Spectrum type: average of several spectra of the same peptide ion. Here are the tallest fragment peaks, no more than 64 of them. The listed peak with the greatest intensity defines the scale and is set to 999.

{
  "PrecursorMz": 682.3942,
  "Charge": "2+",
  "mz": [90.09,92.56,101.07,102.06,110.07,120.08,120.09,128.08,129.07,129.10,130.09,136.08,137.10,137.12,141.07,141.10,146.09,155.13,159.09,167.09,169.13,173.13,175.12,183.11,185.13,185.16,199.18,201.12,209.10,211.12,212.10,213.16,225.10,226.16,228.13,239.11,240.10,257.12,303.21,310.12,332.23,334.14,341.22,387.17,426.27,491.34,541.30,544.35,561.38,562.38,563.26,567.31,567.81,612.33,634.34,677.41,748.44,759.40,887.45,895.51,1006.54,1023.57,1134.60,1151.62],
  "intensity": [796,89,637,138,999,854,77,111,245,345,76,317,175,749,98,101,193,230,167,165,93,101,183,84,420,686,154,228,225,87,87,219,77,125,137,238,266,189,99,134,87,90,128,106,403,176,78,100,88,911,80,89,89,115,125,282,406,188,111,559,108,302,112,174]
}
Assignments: [(155.13, "y1"), (491.34, "y4"), (562.38, "y5"), (677.41, "y6"), (748.44, "y7"), (895.51, "y8"), (1023.57, "y9"), (1151.62, "y10"), (213.16, "b2"), (341.22, "b3"), (137.12, "y1-H2O"), (1006.54, "y9-NH3"), (1134.60, "y10-NH3"), (567.31, "y10-H2O²⁺"), (567.81, "y10-NH3²⁺"), (185.16, "a2"), (334.14, "int FAD"), (101.07, "imm. Q"), (120.08, "imm. F")]
Top hit: LVQQFADAGIR(+10)K(+8)
Chance of being right: 99%
Close rivals: none in contention
Elemental formula: C48[13C]12H100N12[15N]6O17; Bonds covered: 8 of 11; Protein: Translation initiation factor IF-2 (infB, P0A705); Protein positions: 20-31; Organism: Escherichia coli; Residues the ladder does not order: L1-V2, G9-R11

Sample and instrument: Sample species: Escherichia coli. The spectra were recorded with HCD fragmentation.